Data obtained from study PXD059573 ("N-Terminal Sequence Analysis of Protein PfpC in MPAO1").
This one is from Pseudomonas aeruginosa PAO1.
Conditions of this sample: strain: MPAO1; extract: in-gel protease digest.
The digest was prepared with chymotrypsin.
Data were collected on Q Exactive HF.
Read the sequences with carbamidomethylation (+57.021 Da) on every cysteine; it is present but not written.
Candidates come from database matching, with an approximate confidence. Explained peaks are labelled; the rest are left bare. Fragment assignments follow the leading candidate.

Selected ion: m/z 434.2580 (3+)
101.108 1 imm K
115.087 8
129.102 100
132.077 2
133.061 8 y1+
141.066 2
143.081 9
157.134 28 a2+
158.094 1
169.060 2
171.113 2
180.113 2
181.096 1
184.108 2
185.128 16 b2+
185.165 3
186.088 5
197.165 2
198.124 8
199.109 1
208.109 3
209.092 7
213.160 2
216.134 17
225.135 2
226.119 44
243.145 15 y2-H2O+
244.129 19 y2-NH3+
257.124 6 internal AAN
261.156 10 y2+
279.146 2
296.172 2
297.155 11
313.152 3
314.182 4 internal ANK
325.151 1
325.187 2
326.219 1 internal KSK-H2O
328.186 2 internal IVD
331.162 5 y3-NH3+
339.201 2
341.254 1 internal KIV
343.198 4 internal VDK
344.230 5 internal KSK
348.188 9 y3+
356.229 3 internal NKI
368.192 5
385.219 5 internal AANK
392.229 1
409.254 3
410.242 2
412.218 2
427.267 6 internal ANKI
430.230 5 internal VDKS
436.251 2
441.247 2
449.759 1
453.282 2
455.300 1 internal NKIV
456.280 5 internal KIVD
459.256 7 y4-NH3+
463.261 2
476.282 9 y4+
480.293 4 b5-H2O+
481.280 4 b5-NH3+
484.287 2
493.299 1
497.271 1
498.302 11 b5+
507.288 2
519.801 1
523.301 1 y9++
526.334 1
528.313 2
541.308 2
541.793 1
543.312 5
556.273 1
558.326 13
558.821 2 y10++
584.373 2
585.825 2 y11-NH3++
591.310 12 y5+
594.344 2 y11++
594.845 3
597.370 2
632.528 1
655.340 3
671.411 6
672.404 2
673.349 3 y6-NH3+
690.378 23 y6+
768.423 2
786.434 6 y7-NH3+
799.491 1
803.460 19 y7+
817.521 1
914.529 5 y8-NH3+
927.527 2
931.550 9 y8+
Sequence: IAANKIVDKSKN
Posterior probability: 0.99
Modified residues: none
Monoisotopic mass: 1299.7510 Da
Precursor mass error: +0.9 ppm
Explained intensity: 46%
Protein match: Ketol-acid reductoisomerase (NADP(+)) (ilvC, Q9HVA2)
Precursor neutral mass: 1299.752 Da